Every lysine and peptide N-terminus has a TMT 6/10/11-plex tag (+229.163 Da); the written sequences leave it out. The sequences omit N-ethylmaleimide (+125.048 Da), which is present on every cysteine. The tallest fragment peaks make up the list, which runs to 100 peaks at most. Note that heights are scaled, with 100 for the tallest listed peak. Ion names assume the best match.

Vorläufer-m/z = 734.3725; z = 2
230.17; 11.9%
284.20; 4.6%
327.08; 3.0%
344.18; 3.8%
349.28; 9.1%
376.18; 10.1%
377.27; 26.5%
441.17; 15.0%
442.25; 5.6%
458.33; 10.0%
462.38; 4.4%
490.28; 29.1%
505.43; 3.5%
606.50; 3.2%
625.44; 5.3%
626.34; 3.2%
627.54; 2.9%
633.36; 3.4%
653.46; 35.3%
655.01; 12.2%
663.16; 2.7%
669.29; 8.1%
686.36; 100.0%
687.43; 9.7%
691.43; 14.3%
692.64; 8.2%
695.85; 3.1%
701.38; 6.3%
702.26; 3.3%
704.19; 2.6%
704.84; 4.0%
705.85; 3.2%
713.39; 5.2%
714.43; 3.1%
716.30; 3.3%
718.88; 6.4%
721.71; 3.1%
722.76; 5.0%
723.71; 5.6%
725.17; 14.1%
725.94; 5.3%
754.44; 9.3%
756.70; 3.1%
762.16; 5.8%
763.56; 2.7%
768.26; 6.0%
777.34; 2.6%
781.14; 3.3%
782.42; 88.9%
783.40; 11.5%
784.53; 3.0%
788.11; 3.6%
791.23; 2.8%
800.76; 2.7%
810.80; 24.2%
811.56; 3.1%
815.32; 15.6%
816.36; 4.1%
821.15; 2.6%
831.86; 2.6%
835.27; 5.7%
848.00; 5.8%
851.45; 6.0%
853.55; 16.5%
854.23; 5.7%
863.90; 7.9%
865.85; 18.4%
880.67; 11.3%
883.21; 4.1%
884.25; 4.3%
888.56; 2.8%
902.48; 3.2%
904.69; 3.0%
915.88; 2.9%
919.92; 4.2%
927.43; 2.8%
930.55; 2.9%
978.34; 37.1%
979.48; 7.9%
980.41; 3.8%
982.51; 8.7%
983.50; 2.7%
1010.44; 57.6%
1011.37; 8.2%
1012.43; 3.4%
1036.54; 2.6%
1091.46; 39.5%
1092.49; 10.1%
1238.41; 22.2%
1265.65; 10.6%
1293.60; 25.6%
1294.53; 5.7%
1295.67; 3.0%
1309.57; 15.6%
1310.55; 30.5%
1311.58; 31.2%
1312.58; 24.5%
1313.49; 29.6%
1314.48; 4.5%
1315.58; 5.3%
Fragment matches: a1 (349.28) | b1 (377.27) | y3-NH3 (441.17) | y3-NH3 M+1 (442.25) | y3 (458.33) | a2 (462.38) | b2 (490.28) | a3 (625.44) | b3 (653.46) | y4-NH3 (669.29) | y4 (686.36) | y4 M+1 (687.43) | p-H2O++ (725.17) | a4 (754.44) | b4 (782.42) | b4 M+1 (783.40) | y5 (815.32) | y5 M+1 (816.36) | y6 (978.34) | y6 M+1 (979.48) | a5 (982.51) | b5 (1010.44) | b5 M+1 (1011.37) | y7 (1091.46) | y7 M+1 (1092.49) | a7 (1265.65) | b7 (1293.60) | b7 M+1 (1294.53)
First choice: FLYECPWR (99%)
PTMs: only the fixed ones; Chemical formula: C68[13C]4H99N14[15N]O16S; Calculated mass: 1466.7219 Da; Precursor error: +5.8 ppm; Neutral mass: 1466.730 Da; Order not fixed by the main ion series: P6-W7

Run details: The sample analysed here came from Mus musculus. The protease here was trypsin. Instrument and fragmentation method: LTQ Orbitrap Velos, CID. Fragment m/z values are accurate only to about 0.5.